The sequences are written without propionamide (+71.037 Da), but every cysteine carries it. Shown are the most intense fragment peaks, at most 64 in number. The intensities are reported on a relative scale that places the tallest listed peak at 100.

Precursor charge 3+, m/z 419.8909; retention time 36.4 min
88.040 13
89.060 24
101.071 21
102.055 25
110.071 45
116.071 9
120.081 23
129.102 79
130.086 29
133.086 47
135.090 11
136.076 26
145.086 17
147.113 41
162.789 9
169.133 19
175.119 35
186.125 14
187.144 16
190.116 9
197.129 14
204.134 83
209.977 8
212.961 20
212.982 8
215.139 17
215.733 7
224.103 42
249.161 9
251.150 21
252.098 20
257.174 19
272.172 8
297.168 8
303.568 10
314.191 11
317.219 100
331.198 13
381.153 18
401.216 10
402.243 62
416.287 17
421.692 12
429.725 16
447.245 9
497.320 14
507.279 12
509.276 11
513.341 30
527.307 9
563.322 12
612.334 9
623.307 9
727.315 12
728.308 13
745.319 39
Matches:
1. D(-h2o)GPLHQDPVLGK: 0.80
2. none of these: 0.20
Neutral mass: 1256.651 Da
Peaks accounted for:
| m/z | ion |
|---|---|
| 88.040 | immonium D |
| 101.071 | immonium Q |
| 110.071 | immonium H |
| 129.102 | y1-H2O+ |
| 130.086 | y1-NH3+ |
| 147.113 | y1+ |
| 169.133 | internal PV-CO |
| 186.125 | y2-H2O+ |
| 197.129 | internal PV |
| 204.134 | y2+ |
| 224.103 | a3+ |
| 251.150 | internal LH |
| 252.098 | b3+ |
| 257.174 | y5++ |
| 317.219 | y3+ |
| 381.153 | internal HQD |
| 416.287 | y4+ |
| 421.692 | b8++ |
| 447.245 | y8++ |
| 513.341 | y5+ |
| 727.315 | b7-H2O+ |

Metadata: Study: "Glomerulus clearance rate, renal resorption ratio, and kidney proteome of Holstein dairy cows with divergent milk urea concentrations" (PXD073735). Sampled organism(s): Bos taurus. Sample details: strain: German Holstein; material: kidney cortex and medulla; medium: total mixed ration, 15% crude protein. The proteins had been digested by trypsin. Recorded on Q Exactive HF.